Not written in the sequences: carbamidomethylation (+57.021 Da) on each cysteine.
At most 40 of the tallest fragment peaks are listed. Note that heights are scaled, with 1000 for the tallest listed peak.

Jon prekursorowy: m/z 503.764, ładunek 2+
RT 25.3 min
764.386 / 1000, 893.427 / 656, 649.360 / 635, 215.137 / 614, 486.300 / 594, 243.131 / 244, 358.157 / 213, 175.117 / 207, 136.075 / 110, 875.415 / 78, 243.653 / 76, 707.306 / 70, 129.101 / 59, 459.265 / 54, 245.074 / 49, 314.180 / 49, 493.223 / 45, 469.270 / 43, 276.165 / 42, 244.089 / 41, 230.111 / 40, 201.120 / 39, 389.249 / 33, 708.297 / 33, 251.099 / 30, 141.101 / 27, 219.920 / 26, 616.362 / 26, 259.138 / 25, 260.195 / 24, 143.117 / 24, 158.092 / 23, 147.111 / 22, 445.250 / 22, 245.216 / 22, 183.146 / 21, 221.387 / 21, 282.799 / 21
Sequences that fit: {"IEDYPLTR": 0.99}
Chemical formula: C45H71N11O15; Calculated monoisotopic mass: 1005.5131 Da; Matched intensity: 87%; Backbone bonds with an ion: 7 of 7; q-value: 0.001; Precursor neutral mass: 1005.513 Da; Order not shown by the fragments: none
Matched peaks: 136.075: imm Y, 158.092: y1-NH3, 175.117: y1, 215.137: a2, 243.131: b2, 243.653: y4 2+, 245.074: internal-ED, 259.138: y2-NH3, 276.165: y2, 358.157: b3, 389.249: y3, 469.270: y4-NH3, 486.300: y4, 649.360: y5, 764.386: y6, 875.415: y7-H2O, 893.427: y7

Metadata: Proteolysis: trypsin. Data were collected with HCD fragmentation on Orbitrap Exploris 480.